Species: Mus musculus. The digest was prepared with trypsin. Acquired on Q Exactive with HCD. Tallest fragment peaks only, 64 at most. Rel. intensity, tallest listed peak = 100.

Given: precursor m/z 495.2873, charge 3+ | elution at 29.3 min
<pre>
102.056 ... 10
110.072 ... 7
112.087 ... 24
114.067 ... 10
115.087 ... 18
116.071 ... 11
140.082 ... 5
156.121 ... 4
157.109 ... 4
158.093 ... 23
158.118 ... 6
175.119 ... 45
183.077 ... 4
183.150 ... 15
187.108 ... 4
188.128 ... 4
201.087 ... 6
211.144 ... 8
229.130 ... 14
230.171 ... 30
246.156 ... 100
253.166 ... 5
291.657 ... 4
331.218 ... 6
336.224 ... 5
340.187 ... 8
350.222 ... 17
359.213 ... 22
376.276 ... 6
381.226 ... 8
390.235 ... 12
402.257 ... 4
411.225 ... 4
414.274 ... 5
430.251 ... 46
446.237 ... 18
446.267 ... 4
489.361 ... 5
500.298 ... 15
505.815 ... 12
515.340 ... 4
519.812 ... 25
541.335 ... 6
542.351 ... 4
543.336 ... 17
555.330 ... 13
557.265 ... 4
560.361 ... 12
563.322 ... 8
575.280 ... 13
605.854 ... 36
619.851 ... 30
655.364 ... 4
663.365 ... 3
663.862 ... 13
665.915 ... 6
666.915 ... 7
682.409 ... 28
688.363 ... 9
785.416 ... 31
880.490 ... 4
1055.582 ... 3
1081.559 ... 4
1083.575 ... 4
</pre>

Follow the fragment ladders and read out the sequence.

Precursor at m/z 495.2873 and 3+, hence neutral mass 1482.840 Da.

The y ladder begins at 19.018 (water plus a proton) and is read from the C-terminus:
y1 175.119: +156.101 = R
y2 246.156: +71.037 = A
y4 446.237: +200.081 = perhaps A + E (order unknown)
y5 575.280: +129.043 = E
y6 688.363: +113.083 = L/I
y7 785.416: +97.053 = P
Gap between the last y ion and the whole peptide (MH+): 698.43 = a gap that this step does not resolve

b series, read from the N-terminus, beginning at a proton (1.007):
b1 359.213: +358.206 = E with the terminal +229.16
b2 430.251: +71.038 = A
b3 543.336: +113.085 = L/I

From b 543.336, y 785.416 and the neutral mass: 156.10 = R

These steps get as far as [+229.1629]-EALRPLE<200.081>AR, leaving the gaps open. I and L are not distinguished.

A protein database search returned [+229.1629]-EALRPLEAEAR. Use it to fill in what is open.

- AE: calculated 200.080, observed 200.081
Calculated mass 1482.836 Da; observed 1482.840 Da.

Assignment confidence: 99%
Ions assigned:
* 102.056 = immonium E
* 112.087 = immonium R-NH3
* 157.109 = y1-H2O
* 158.093 = y1-NH3
* 175.119 = y1
* 183.077 = internal EA-H2O
* 183.150 = internal PL-CO
* 201.087 = internal EA
* 211.144 = internal PL
* 229.130 = y2-NH3
* 230.171 = intact tag
* 246.156 = y2
* 331.218 = a1
* 340.187 = internal PLE
* 350.222 = b4 2+
* 359.213 = b1
* 390.235 = b5-NH3 2+
* 402.257 = a2
* 411.225 = internal PLEA
* 430.251 = b2
* 446.237 = y4
* 515.340 = a3
* 519.812 = b7 2+
* 543.336 = b3
* 555.330 = b8 2+
* 557.265 = y5-H2O
* 563.322 = y10 2+
* 575.280 = y5
* 619.851 = b9 2+
* 655.364 = b10 2+
* 682.409 = b4-NH3
* 688.363 = y6
* 785.416 = y7